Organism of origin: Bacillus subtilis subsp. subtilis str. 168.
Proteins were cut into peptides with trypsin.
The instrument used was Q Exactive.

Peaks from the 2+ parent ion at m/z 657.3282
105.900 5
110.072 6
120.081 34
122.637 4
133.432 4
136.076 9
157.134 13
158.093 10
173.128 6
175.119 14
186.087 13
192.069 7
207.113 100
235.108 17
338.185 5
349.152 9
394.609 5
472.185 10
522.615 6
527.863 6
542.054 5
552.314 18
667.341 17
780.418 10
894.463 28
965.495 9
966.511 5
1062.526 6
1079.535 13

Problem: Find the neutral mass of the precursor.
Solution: Neutral mass = 2 × (m/z − 1.00728) = 1312.642 Da.

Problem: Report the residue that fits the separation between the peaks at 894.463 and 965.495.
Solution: Gap: 71.032 | Match: alanine (A) | Residue mass: 71.037

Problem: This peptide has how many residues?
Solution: 11 residues in total.

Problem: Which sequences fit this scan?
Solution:
#1 SFNANLDTLYR (99%)

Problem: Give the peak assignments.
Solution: F immonium 120.08, Y immonium 136.08, y1-NH3+ 158.09, y1+ 175.12, int. NA 186.09, a2+ 207.11, b2+ 235.11, y2+ 338.19, b3+ 349.15, y4+ 552.31, y5+ 667.34, y6+ 780.42, y7+ 894.46, y8+ 965.50, y9-NH3+ 1062.53, y9+ 1079.54

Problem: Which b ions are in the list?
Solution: b2 and b3.

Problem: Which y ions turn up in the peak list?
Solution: y1, y2, y4, y5, y6, y7, y8 and y9.

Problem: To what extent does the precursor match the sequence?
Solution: Using the theoretical m/z of 657.3279, one obtains an error of +0.5 ppm.